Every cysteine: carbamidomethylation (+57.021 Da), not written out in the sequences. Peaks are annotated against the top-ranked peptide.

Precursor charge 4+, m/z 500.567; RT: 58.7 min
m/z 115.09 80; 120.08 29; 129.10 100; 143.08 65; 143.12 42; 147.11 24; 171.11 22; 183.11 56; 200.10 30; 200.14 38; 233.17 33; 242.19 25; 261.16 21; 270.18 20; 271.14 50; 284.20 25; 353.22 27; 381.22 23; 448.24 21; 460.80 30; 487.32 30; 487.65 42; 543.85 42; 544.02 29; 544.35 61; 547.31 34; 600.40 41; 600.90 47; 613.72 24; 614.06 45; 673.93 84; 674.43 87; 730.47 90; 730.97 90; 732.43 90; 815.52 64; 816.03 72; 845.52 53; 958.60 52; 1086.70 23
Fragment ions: 147.11 -> y1 +K, 448.24 -> y4 +ETA, 547.31 -> y5 +V, 732.43 -> y7 +GK, 845.52 -> y8 +L, 958.60 -> y9 +L, 1086.70 -> y10 +K, 543.85 -> y10 2+, 600.40 -> y11 2+ +L, 673.93 -> y12 2+ +F, 730.47 -> y13 2+ +L, 487.32 -> y13 3+, 815.52 -> y15 2+ +GL, 544.02 -> y15 3+, 143.08 -> b2 +AA, 271.14 -> b3 +Q, 129.10 -> y1-H2O, 200.14 -> y2-H2O, 115.09 -> a2, 143.12 -> internal GL-CO, 171.11 -> internal GL, 200.10 -> internal AQ, 233.17 -> internal LF-CO, 242.19 -> internal LK, 261.16 -> internal LF, 270.18 -> internal VGL, 284.20 -> internal GLL, 120.08 -> Imm-F, 487.65 -> y13 3+ iso1, 600.90 -> y11 2+ iso1, 674.43 -> y12 2+ iso1, 730.97 -> y13 2+ iso1, 816.03 -> y15 2+ iso1
First choice: AAQVGLLFLKLLGKVETAK
Certainty: 99%
Molecular formula: C94H163N23O24; Monoisotopic mass: 1998.2241 Da; Source protein: TELO2-interacting protein 2 (TTI2, Q6NXR4); Neutral mass: 1998.239 Da

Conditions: The sample originates from Homo sapiens. The proteins had been digested by trypsin. Frag. method: HCD.